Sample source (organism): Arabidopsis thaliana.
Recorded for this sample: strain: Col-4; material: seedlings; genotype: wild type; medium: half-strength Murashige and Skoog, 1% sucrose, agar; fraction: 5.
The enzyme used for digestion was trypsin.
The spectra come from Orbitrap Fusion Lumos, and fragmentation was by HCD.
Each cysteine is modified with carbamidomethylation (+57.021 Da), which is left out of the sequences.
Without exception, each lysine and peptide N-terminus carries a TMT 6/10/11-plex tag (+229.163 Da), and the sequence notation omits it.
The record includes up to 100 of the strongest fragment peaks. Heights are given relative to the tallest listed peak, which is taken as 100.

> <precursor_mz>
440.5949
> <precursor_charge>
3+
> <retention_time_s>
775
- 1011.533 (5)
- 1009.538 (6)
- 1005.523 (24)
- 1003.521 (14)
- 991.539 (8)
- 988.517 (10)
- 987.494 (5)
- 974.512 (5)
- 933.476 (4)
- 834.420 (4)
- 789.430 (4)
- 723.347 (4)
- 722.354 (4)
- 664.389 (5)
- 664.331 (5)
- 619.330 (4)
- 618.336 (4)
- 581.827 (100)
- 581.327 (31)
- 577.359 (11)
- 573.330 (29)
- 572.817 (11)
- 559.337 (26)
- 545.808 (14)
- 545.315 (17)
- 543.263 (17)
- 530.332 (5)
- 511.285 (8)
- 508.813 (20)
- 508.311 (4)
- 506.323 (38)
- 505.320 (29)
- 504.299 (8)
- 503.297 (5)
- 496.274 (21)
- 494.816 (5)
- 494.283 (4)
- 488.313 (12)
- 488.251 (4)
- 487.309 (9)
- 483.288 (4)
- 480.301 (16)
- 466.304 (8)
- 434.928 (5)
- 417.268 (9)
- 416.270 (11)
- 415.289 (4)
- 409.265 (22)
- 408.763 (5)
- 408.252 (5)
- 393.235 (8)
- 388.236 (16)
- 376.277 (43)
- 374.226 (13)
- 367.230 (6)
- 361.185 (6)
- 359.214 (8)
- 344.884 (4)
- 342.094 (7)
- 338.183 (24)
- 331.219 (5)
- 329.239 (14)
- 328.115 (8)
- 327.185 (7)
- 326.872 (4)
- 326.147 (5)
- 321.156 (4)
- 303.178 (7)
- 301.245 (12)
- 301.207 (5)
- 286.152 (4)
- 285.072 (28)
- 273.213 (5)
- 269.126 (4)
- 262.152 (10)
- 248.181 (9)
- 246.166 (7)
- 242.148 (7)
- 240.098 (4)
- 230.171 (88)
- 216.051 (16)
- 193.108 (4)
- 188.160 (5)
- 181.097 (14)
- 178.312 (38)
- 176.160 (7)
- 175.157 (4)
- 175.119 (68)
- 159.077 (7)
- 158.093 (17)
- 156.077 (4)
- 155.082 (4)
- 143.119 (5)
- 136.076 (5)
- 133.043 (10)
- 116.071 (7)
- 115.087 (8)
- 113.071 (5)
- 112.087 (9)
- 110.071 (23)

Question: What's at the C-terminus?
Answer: The residue is arginine (R).

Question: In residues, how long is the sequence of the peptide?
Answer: It contains 8 residues.

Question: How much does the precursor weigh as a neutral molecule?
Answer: In daltons, 1318.763, from (m/z − 1.00728) × 3.

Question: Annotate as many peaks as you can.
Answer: {"175.119": "y1", "361.185": "y3", "181.097": "y3++", "388.236": "y5++", "991.539": "y7", "496.274": "y7++", "329.239": "b1", "416.270": "b2", "545.315": "b3", "480.301": "b5++", "508.813": "b6++", "573.330": "b7++", "158.093": "y1-NH3", "286.152": "y2-H2O", "974.512": "y7-NH3", "301.245": "a1", "112.087": "immonium R-NH3", "230.171": "cleaved tag"}

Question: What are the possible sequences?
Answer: {"VSEGKGER": 0.98}

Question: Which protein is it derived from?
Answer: Indole glucosinolate O-methyltransferase 4 (IGMT4, Q9LPU8), residues 105 to 112; number of other genes with the same peptide: 1.

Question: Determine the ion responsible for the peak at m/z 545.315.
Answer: That peak, m/z 545.315, is b3: the first 3 residues (VSE), charge 1+.

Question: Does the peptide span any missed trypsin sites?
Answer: 1 missed, following K5.

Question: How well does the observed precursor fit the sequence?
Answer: From the calculated m/z, 440.5943, an error of +1.4 ppm follows.